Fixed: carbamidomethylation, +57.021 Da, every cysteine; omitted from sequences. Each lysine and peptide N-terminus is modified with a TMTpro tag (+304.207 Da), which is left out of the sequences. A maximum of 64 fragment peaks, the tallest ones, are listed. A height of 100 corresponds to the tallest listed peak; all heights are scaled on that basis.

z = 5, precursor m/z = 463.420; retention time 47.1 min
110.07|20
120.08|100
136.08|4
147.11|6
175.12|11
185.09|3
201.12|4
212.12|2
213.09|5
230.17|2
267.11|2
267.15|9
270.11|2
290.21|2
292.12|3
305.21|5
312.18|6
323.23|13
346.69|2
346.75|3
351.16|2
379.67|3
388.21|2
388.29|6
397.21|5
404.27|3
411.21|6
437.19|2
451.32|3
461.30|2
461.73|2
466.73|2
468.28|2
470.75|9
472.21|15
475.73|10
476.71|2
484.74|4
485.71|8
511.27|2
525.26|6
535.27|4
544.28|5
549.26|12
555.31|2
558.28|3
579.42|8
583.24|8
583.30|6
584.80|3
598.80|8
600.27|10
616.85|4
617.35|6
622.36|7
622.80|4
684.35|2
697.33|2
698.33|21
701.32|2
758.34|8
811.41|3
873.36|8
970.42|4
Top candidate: FFESYHEVPDGTQCHR (near certain, 99%)
Mods: only the fixed ones | Theoretical neutral mass: 2312.0605 Da | Backbone bonds with an ion: 10 of 15 | Protein match: NADH dehydrogenase [ubiquinone] 1 alpha subcomplex subunit 11 (Ndufa11, Q9D8B4) | Position in protein: 5-20 | Order not fixed by the main ion series: F1-H6
Identified fragments: y1 = 175.12, y2 = 312.18, y3 = 472.21, y4 = 600.27, y5 = 701.32, y5++ = 351.16, y6 = 758.34, y6++ = 379.67, y7 = 873.36, y7++ = 437.19, y8 = 970.42, y8++ = 485.71, b6++ = 558.28, b7++ = 622.80, y4-NH3 = 583.24, y4-NH3++ = 292.12, y8-H2O++ = 476.71, internal PD-CO = 185.09, internal PD = 213.09, internal HE = 267.11, internal PDG = 270.11, immonium H = 110.07, immonium F = 120.08, immonium Y = 136.08, tag ion = 305.21

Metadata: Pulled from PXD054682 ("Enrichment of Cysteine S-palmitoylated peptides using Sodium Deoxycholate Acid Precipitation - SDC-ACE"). The study's record names Acyrthosiphon pisum and Mus musculus. Conditions of this sample: material: tissue membrane protein fraction (pooled TMT mix of six tissues); tmt channels: kidney, heart, brain, liver, brown adipose tissue, white adipose tissue (2 replicates each), tissue mixture; extract: SDC-ACE enriched de-palmitoylated peptides; method: TMTpro labelling, high pH RP fractionation, Orbitrap Exploris 480, HCD; fraction: high pH fraction 04. Protease used: trypsin. Fragmentation used: HCD.